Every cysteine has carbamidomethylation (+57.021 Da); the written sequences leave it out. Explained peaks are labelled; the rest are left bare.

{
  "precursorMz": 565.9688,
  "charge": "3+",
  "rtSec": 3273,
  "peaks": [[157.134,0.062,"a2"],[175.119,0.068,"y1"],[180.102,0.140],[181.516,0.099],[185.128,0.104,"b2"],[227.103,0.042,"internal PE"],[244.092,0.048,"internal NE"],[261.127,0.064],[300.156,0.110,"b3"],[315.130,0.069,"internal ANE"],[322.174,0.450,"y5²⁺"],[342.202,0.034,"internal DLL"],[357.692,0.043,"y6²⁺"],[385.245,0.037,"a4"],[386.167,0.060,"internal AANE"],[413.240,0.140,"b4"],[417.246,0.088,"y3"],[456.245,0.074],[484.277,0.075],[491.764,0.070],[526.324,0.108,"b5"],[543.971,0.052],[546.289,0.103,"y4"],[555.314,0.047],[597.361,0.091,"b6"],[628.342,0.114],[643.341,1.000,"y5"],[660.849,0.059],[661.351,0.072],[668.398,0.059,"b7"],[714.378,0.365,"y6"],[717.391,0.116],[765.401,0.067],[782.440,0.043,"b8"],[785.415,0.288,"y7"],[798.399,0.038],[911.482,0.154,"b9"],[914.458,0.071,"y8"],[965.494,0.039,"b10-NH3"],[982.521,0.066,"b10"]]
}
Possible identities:
- IADLLAANEAAPELER (prob. 99%)
Mods: none; Formula: C73H122N20O26; Calculated monoisotopic mass: 1694.8839 Da; Precursor mass error: +0.4 ppm; Matched intensity: 77%; Bonds covered: 13 of 15; Observed mass: 1694.885 Da

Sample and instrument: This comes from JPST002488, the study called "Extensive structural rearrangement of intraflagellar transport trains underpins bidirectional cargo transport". Species: Chlamydomonas reinhardtii. Conditions of this sample: strain: CC-4422 (dhc1b-3, mt+); genotype: dhc1b-3 temperature-sensitive dynein-2 heavy chain mutant; material: cilia; treatment: 34 °C for 10 hours, in situ DSSO cross-linking; medium: Tris-acetate-phosphate (TAP); extract: DSSO cross-linked peptides, size exclusion chromatography fraction; fraction: SEC C4. The proteins underwent trypsin digestion. Instrument used: Orbitrap Eclipse.